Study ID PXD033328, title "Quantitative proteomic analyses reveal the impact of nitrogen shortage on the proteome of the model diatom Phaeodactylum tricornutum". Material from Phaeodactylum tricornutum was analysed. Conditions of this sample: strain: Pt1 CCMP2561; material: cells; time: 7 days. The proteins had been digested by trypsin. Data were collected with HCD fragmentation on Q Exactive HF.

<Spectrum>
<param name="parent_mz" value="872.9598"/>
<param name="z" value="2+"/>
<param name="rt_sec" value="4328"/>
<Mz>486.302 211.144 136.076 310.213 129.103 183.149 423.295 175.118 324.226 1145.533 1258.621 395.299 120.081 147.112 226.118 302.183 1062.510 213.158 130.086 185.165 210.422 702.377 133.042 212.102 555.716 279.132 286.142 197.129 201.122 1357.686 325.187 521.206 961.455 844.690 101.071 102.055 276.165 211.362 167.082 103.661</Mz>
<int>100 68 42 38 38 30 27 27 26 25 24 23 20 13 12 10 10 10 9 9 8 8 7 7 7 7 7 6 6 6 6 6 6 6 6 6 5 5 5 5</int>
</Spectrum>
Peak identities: y1+ +R = 175.118 | y2+ +T = 276.165 | y4+ +PL = 486.302 | y6+ +TD = 702.377 | y9+ +SGD = 961.455 | y10+ +T = 1062.510 | b2+ +IP = 211.144 | b3+ +L = 324.226 | b4+ +V = 423.295 | y11-CH4SO+ = 1145.533 | y12-CH4SO+ = 1258.621 | y13-CH4SO+ = 1357.686 | a2+ = 183.149 | a4+ = 395.299 | internal LV-CO = 185.165 | internal LV = 213.158 | internal PLV = 310.213
Peptide call: IPLVIM[+15.9949]TSGDTDPLTR
P(correct): 99%
Modified residues: oxidation on M6
Error: -1.5 ppm
Share of listed intensity explained: 64%
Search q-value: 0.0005
From protein: UTP-monosaccharide-1-phosphate uridylyltransferase (PTTT1_LOCUS34389, A0A8J9T0J6)
Precursor neutral mass: 1743.905 Da
Order not fixed by the main ion series: I1-P2, I5-M6, S8-D10, T11-D12, P13-L14